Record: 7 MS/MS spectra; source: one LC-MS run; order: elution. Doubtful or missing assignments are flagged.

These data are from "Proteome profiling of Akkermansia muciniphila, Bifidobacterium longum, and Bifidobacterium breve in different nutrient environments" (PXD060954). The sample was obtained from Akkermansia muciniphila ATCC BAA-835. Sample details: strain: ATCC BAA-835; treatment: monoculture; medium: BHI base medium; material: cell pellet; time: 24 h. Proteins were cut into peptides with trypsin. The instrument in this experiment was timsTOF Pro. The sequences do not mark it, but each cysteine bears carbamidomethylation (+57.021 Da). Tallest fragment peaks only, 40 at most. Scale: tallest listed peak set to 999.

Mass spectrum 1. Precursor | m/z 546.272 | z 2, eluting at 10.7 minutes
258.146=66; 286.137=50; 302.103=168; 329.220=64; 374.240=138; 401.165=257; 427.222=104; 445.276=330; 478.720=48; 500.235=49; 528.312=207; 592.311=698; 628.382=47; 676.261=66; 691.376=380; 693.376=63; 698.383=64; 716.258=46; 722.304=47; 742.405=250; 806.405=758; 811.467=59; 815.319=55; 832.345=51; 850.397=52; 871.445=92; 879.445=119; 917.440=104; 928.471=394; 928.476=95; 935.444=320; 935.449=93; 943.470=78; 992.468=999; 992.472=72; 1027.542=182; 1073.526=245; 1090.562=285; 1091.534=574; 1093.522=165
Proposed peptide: VGEDVM(+15.99)ANLK
Est. probability: 99%
Other possibilities: none
Interpreted peaks:
* 374.240 = y3
* 445.276 = y4
* 592.311 = y5
* 691.376 = y6
* 806.405 = y7
* 935.449 = y8
* 992.472 = y9
* 286.137 = b3
* 401.165 = b4
* 500.235 = b5
* 832.345 = b8
* 528.312 = y5-CH4SO
* 742.405 = y7-CH4SO
* 871.445 = y8-CH4SO
* 917.440 = y8-H2O
* 928.471 = y9-CH4SO
* 815.319 = b8-NH3
* 258.146 = a3
* 1091.534 = parent

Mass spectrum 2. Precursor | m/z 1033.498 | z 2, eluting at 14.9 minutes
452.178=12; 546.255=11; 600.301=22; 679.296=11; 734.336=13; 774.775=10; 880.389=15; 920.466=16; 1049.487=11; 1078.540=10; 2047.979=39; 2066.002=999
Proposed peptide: EVATYDLKPQMSAAEVADK
Est. probability: 60%
Other possibilities: none
Interpreted peaks:
* 1049.487 = y10
* 679.296 = b6
* 920.466 = b8
* 546.255 = b5-H2O
* 2066.002 = parent

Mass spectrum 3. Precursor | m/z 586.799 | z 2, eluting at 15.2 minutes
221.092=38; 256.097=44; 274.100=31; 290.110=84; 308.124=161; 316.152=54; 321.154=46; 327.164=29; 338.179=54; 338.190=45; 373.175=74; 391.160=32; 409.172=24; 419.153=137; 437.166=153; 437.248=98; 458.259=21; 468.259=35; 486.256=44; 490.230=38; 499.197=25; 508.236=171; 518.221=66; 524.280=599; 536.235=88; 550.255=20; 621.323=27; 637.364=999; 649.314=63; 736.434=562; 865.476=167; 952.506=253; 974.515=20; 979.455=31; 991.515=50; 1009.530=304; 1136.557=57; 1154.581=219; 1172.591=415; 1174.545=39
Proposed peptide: YGSEVLSVYR
Est. probability: 99%
Other possibilities: none
Interpreted peaks:
* 338.179 = y2
* 437.248 = y3
* 524.280 = y4
* 637.364 = y5
* 736.434 = y6
* 865.476 = y7
* 952.506 = y8
* 1009.530 = y9
* 221.092 = b2
* 308.124 = b3
* 437.166 = b4
* 536.235 = b5
* 649.314 = b6
* 321.154 = y2-NH3
* 991.515 = y9-H2O
* 290.110 = b3-H2O
* 419.153 = b4-H2O
* 518.221 = b5-H2O
* 409.172 = a4
* 508.236 = a5
* 621.323 = a6
* 1172.591 = parent
* 316.152 = int(SEV)

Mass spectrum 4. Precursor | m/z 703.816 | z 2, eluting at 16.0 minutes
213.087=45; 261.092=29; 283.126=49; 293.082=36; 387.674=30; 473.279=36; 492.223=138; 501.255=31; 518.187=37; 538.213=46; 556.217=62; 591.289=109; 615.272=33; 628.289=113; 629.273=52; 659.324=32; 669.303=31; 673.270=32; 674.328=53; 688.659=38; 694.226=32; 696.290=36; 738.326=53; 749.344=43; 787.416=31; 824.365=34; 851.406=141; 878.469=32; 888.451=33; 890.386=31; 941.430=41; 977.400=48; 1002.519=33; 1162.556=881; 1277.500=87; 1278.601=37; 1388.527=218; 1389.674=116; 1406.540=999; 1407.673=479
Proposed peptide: EDPDVIM(+15.99)VGEMR
Est. probability: 90%
Other possibilities: none
Interpreted peaks:
* 492.223 = y4
* 591.289 = y5
* 738.326 = y6
* 851.406 = y7
* 1162.556 = y10
* 556.217 = b5
* 669.303 = b6
* 674.328 = y6-CH4SO
* 538.213 = b5-H2O

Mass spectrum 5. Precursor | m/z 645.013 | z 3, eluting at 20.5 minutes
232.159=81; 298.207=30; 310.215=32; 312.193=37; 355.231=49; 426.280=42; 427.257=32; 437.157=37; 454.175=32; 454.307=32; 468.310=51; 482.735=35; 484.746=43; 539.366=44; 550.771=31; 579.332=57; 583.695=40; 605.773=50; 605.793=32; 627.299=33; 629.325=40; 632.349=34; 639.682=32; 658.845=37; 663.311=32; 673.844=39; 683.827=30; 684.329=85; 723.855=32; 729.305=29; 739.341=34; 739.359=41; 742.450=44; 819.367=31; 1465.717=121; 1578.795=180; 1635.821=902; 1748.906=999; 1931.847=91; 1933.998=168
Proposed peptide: ALLGLVRPTEGSCSIFGR
Est. probability: 90%
Other possibilities: none
Interpreted peaks:
* 579.332 = y5
* 739.359 = y6
* 605.773 = y11++
* 683.827 = y12++
* 1465.717 = y13
* 1578.795 = y14
* 1635.821 = y15
* 1748.906 = y16
* 298.207 = b3
* 355.231 = b4
* 468.310 = b5
* 426.280 = int(GLVR)

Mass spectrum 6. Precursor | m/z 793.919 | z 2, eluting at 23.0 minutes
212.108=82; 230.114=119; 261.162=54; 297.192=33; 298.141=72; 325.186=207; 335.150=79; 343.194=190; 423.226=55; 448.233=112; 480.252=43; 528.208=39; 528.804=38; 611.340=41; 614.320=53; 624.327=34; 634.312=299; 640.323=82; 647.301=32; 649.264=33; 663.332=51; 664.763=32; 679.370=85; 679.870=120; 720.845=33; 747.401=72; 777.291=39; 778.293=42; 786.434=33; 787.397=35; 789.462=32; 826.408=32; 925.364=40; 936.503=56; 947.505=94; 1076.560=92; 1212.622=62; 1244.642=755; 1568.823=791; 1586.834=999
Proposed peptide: QTLPAESLIWICR
Est. probability: 99%
Other possibilities: none
Interpreted peaks:
* 335.150 = y2
* 448.233 = y3
* 634.312 = y4
* 747.401 = y5
* 947.505 = y7
* 1076.560 = y8
* 1244.642 = y10
* 679.370 = y11++
* 230.114 = b2
* 343.194 = b3
* 640.323 = b6
* 614.320 = y10-NH3++
* 325.186 = b3-H2O
* 423.226 = b4-NH3
* 936.503 = b9-NH3
* 1586.834 = parent
* 298.141 = int(PAE)
* 611.340 = int(PAESLI)
* 679.870 = y11++ iso1

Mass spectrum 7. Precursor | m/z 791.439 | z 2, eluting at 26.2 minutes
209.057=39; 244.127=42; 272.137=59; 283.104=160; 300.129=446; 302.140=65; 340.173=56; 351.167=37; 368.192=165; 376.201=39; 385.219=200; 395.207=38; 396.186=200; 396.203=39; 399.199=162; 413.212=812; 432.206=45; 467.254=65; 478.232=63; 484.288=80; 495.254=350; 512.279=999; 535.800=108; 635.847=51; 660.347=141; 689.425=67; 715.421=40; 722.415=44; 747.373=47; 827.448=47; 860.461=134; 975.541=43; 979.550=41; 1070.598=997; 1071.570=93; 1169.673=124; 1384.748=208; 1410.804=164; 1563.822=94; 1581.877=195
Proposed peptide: GNQIVPILSWVEAR
Est. probability: 50%
Other possibilities: GNQIVPLLSWVEAR, probability 50%
These differ only by I and L, which have the same mass.
Interpreted peaks for the leading candidate:
* 660.347 = y5
* 747.373 = y6
* 860.461 = y7
* 1070.598 = y9
* 535.800 = y9++
* 1169.673 = y10
* 1410.804 = y12
* 300.129 = b3
* 413.212 = b4
* 512.279 = b5
* 722.415 = b7
* 283.104 = b3-NH3
* 395.207 = b4-H2O
* 396.186 = b4-NH3
* 495.254 = b5-NH3
* 272.137 = a3
* 385.219 = a4
* 484.288 = a5
* 1581.877 = parent